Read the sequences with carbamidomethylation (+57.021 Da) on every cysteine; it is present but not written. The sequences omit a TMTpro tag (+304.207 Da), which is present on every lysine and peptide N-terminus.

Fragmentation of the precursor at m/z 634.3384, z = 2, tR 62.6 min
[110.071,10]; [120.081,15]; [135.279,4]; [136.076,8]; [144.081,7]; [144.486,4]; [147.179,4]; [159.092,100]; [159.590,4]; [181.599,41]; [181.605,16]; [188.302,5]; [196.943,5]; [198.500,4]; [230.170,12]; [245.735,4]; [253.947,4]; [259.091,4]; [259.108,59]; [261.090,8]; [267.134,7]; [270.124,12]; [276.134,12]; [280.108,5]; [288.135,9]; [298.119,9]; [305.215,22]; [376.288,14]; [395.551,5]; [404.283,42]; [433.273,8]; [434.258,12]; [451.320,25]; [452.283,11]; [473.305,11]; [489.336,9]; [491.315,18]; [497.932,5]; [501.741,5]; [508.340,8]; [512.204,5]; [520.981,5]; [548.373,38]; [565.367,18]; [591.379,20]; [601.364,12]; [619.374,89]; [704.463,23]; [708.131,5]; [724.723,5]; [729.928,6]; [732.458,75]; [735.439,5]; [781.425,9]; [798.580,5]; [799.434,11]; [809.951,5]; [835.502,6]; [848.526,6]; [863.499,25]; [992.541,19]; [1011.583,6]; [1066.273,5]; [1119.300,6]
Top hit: VSQLMEWA
Match probability: 0.98
Next best: none
Modified residues: only the fixed ones; Chemical formula: C51[13C]7H91N11[15N]2O16S; Precursor error: +1.5 ppm; Matched intensity: 51%; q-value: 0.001; Protein match: Dolichyl-diphosphooligosaccharide--protein glycosyltransferase subunit MAGT1 (Magt1, Q9CQY5); Protein positions: 41-48
Ion assignments: 159.09 -> immonium W; 619.37 -> b3; 732.46 -> b4; 404.28 -> b1; 863.50 -> b5; 704.46 -> a4; 305.22 -> whole tag; 591.38 -> a3; 992.54 -> b6; 491.32 -> b2; 376.29 -> a1; 601.36 -> b3-H2O; 276.13 -> y2; 473.31 -> b2-H2O; 261.09 -> internal ME; 835.50 -> a5

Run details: The analysed material came from Mus musculus. Enzymatic digestion was performed using trypsin. MS instrument: Orbitrap Eclipse | fragmentation: HCD.